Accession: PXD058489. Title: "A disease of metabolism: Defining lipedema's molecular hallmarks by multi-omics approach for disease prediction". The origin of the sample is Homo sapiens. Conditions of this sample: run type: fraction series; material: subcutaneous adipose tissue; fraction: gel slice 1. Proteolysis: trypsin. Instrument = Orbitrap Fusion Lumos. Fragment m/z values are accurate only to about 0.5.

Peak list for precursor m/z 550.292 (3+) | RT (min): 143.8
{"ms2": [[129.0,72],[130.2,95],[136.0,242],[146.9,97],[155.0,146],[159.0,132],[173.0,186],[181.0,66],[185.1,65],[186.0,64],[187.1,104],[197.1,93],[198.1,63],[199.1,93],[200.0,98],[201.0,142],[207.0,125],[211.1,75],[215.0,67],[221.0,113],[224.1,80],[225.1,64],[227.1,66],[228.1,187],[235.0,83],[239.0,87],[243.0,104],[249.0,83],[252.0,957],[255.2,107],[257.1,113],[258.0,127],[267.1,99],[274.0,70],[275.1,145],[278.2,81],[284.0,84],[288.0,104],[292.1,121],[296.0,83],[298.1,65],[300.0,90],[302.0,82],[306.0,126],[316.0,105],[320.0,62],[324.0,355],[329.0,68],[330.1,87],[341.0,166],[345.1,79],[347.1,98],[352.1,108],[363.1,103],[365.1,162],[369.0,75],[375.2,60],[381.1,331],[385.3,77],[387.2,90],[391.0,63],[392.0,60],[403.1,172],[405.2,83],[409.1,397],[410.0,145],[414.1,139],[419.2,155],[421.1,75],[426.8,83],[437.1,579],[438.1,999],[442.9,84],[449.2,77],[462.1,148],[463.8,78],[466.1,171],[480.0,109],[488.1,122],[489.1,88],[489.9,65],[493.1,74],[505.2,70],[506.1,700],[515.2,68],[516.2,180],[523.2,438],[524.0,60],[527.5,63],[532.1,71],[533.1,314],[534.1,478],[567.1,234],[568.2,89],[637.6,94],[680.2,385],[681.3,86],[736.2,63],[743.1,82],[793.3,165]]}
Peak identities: 146.9 y1 | 275.1 y2 | 438.1 y3 | 567.1 y4 | 680.2 y5 | 793.3 y6 | 201.0 b2 | 330.1 b3 | 516.2 b4 | 129.0 y1-H2O | 421.1 y3-NH3 | 173.0 a2 | 302.0 a3 | 488.1 a4 | 136.0 imm. Y | 159.0 imm. W | 568.2 y4 M+1 | 681.3 y5 M+1
Top candidate: AEEWLNLLLEYQK
Match probability: 99%
Modified residues: none; Theoretical neutral mass: 1647.8508 Da; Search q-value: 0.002; Source protein: Dystrophin (DMD, P11532); Protein positions: 1667-1679